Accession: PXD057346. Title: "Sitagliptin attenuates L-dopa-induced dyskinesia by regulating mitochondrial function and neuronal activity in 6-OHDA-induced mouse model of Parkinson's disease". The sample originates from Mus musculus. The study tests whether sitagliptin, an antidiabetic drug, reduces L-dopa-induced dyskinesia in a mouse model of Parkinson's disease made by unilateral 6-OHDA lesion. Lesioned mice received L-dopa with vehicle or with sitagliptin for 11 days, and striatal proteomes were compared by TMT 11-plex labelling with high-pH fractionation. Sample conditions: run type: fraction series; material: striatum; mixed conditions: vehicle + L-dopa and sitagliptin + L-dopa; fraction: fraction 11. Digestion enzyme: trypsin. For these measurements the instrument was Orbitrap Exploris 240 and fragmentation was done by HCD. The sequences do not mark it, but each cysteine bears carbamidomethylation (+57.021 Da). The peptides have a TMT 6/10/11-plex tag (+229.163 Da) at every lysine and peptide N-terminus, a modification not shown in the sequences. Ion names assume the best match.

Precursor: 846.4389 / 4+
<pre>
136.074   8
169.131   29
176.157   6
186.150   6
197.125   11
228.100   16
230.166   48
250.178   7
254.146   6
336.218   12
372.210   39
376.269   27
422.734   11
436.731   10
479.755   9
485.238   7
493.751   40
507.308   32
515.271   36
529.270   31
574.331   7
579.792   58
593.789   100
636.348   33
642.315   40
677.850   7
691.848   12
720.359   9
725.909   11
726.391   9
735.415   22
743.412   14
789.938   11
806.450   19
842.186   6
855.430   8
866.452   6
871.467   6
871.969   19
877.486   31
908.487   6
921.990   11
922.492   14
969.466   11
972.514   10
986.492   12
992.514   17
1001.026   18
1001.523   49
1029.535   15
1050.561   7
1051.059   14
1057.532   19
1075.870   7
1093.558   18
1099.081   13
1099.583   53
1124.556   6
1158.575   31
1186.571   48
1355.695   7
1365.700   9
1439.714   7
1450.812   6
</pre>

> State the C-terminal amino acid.
K, lysine.

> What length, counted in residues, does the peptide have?
It contains 24 residues.

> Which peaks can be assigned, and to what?
ion	m/z
imm. Y	136.07
PV-28 internal	169.13
PV internal	197.13
whole tag	230.17
b2^2+	250.18
PVG internal	254.15
b4^2+	372.21
y1	376.27
b5^2+	436.73
b6-17^2+	485.24
b6^2+	493.75
y2	507.31
b7^2+	529.27
KTD internal	574.33
b8^2+	593.79
y3	636.35
b9^2+	642.32
b10^2+	691.85
b11^2+	720.36
y9^2+	725.91
b4-17	726.39
y4	735.42
b4	743.41
y10^2+	789.94
y5	806.45
p-17^4+	842.19
b5-17	855.43
y11^2+	871.47
y6	877.49
y12^2+	921.99
y12^2+ iso1	922.49
b6-17	969.47
y13^2+	972.51
b6	986.49
y7	992.51
y14^2+	1001.03
a7	1029.54
y15^2+	1050.56
y15^2+ iso1	1051.06
b7	1057.53
y8	1093.56
y16^2+	1099.08
a8	1158.58
b8	1186.57
b11	1439.71
y9	1450.81

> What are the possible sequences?
LREDENAEPVGTTYQKTDAAVEMK
Match probability: 99%
Other candidates: none in contention

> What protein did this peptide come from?
Drebrin (Dbn1, Q9QXS6), residues 150 to 173.